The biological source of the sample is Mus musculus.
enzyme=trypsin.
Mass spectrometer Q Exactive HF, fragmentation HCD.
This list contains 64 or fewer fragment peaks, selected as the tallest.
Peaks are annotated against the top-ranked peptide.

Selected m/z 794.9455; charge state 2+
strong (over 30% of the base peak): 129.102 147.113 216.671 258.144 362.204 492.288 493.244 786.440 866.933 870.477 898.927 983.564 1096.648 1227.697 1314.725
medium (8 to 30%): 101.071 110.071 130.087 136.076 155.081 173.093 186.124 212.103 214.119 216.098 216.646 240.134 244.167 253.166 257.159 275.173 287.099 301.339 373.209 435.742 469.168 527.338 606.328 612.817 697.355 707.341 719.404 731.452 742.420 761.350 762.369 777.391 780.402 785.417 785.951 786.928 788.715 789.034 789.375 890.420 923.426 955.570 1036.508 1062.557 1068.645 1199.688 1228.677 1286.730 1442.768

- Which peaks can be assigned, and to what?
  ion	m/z
y1	147.113
y2	275.173
y3	362.204
y4	493.244
y5	606.328
y6	719.404
y10	1062.557
b5	527.338
b8	742.420
b9	870.477
b9++	435.742
b10	983.564
b10++	492.288
b11	1096.648
b12	1227.697
b13	1314.725
b14	1442.768
y1-H2O	129.102
y1-NH3	130.087
y2-H2O	257.159
y2-NH3	258.144
b2-NH3	253.166
a10	955.570
a12	1199.688
a13	1286.730
parent-H2O++	785.951
parent-NH3++	786.440
int(SQ)	216.098
Q immonium	101.071

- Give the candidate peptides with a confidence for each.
  IRSAVGSAQLLMSQK 0.99

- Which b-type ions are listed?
  b5, b8, b9, b10, b11, b12, b13 and b14.

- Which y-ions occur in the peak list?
  y1, y2, y3, y4, y5, y6 and y10.

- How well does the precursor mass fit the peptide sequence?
  Expected m/z 794.9456; deviation -0.1 ppm.

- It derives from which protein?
  Disks large-associated protein 2 (Dlgap2, Q8BJ42), residues 910 to 924.